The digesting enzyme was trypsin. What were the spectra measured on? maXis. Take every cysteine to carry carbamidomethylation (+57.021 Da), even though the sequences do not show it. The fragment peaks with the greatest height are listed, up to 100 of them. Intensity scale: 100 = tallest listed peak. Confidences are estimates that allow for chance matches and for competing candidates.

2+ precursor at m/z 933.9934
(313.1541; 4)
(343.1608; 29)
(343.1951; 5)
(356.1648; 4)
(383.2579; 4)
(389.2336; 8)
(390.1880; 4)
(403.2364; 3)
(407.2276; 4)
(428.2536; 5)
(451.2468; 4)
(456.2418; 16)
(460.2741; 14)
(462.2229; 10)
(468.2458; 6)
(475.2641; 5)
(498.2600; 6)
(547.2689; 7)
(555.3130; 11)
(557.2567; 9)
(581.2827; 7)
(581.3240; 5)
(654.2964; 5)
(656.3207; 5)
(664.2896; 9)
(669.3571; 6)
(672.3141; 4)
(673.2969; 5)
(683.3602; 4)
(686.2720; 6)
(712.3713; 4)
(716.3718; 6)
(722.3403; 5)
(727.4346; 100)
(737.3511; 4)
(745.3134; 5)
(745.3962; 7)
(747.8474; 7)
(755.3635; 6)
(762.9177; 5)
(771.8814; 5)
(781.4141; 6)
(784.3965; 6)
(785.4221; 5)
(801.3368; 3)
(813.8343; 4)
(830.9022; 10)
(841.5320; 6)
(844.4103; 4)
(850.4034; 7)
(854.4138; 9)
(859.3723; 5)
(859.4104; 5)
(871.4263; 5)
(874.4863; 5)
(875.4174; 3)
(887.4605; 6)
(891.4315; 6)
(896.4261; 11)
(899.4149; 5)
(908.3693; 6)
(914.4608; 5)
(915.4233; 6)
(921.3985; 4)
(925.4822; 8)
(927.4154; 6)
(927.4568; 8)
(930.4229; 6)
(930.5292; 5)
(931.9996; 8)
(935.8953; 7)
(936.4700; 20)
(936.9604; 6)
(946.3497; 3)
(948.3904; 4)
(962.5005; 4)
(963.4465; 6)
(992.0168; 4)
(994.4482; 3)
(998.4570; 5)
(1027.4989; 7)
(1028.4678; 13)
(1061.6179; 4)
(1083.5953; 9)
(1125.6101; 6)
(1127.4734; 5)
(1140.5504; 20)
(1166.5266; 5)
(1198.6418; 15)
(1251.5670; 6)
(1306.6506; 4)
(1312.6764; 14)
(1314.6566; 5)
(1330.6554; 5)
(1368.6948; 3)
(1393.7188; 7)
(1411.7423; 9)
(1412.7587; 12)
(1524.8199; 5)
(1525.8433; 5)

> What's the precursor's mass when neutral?
From (m/z − 1.00728) × 2 we get 1865.972 Da.

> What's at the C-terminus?
That is lysine (K).

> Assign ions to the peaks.
y3 +ELK (389.2336), y4 +A (460.2741), y7 +PGI (727.4346), y10 +DQI (1083.5953), y11 +D (1198.6418), y12 +N (1312.6764), y13 +V (1411.7423), y14 +I (1524.8199), y14++ (762.9177), b3 +NVE (343.1608), b4 +I (456.2418), b5 +V (555.3130), b6 +N (669.3571), b7 +D (784.3965), b8 +D (899.4149), b10 +QI (1140.5504), y13-H2O (1393.7188), a4 (428.2536), precursor-NH3++ (925.4822), int(PGIAE) (468.2458)

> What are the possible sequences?
NVEIVNDDQIPGIAELK - 0.99

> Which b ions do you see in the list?
b3, b4, b5, b6, b7, b8 and b10.

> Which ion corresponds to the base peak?
m/z 727.4346, ion y7, the last 7 residues (PGIAELK), charge 1+.

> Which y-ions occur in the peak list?
y3, y4, y7, y10, y11, y12, y13 and y14.

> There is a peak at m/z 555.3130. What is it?
Peak m/z 555.3130 -> b5: the first 5 residues (NVEIV), charge 1+.